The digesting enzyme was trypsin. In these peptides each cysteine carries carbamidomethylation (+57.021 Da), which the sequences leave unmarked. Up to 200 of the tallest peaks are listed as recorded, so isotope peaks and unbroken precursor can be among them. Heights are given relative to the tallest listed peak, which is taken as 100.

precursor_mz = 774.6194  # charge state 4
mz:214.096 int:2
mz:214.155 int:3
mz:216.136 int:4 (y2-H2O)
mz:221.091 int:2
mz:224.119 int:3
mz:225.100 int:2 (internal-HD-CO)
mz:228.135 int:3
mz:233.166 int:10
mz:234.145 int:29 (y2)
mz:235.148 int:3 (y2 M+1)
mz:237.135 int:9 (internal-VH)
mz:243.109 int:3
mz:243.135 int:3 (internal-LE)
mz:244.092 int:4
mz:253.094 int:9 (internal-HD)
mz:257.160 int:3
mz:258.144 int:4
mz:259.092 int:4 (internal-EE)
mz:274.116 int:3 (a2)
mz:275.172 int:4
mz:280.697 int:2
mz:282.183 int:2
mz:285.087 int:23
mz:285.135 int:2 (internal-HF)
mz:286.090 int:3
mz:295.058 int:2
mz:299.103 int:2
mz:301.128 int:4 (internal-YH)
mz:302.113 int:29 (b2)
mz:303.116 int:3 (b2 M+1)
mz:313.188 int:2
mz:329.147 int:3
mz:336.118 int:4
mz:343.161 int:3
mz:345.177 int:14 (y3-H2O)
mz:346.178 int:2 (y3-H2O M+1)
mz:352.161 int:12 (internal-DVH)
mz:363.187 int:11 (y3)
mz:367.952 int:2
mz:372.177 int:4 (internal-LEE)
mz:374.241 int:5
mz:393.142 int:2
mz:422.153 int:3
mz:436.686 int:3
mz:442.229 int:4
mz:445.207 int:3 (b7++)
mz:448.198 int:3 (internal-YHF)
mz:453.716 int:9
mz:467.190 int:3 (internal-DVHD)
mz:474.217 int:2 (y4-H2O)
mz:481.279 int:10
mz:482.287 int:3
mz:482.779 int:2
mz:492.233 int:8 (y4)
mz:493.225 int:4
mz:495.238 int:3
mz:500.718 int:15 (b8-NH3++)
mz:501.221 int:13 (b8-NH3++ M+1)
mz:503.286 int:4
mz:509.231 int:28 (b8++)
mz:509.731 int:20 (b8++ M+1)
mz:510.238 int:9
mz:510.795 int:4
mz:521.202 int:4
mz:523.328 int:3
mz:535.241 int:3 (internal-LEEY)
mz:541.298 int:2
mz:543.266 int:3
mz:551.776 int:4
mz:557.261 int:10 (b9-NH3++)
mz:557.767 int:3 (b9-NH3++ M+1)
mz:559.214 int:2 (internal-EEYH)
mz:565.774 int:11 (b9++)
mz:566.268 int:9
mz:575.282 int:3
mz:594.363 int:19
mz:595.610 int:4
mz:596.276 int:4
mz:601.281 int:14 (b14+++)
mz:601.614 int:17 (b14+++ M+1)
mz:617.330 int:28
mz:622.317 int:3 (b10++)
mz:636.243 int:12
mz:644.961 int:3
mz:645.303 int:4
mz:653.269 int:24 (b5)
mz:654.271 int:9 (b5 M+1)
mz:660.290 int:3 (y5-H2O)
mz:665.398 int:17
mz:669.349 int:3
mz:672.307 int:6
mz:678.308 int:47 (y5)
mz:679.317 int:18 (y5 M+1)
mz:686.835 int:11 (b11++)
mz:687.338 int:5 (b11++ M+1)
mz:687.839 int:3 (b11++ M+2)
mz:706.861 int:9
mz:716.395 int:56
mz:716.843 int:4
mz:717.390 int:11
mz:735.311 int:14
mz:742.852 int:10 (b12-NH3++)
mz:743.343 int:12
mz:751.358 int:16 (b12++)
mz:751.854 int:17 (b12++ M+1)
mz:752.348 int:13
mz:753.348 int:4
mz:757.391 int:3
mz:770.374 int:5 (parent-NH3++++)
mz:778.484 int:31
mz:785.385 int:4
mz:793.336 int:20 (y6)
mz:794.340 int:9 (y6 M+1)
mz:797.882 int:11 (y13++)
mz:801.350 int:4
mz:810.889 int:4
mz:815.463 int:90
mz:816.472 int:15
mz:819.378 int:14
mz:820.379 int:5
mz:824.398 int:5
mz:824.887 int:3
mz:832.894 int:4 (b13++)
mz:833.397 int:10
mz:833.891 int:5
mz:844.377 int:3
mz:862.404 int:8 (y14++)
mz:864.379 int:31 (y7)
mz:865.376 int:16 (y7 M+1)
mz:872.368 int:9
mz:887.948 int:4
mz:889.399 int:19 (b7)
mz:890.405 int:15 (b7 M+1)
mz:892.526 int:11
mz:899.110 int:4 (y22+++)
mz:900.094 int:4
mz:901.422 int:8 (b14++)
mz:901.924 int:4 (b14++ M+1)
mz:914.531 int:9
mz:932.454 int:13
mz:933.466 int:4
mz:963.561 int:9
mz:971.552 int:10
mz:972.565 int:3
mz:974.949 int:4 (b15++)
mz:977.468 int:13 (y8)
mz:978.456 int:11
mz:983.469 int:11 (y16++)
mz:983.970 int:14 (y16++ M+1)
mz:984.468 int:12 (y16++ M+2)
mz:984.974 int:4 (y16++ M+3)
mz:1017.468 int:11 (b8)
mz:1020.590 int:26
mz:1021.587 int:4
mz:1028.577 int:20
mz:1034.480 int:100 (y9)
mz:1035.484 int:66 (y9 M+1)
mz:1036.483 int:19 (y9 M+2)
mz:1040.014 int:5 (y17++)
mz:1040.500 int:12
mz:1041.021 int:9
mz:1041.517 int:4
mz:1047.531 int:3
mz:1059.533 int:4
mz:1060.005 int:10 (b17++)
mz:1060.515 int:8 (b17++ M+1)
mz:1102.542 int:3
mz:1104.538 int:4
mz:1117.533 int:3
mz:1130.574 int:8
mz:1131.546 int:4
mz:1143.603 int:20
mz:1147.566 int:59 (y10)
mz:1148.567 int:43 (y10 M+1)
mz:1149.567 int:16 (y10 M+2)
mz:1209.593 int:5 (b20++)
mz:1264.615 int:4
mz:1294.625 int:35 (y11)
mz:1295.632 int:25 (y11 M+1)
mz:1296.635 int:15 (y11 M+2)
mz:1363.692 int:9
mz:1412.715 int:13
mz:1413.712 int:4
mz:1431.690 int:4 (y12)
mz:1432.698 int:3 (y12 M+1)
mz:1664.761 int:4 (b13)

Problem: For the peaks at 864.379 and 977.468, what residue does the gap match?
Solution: Difference 113.089, in line with leucine or isoleucine (L/I) (residue mass 113.084).

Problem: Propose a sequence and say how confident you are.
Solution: WDVHDVHQILEEYHFIGLADWEESK - almost certain, 99%

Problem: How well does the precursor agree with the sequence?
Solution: Error in ppm: +0.8 (calculated m/z 774.6188).

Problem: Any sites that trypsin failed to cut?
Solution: The peptide contains none.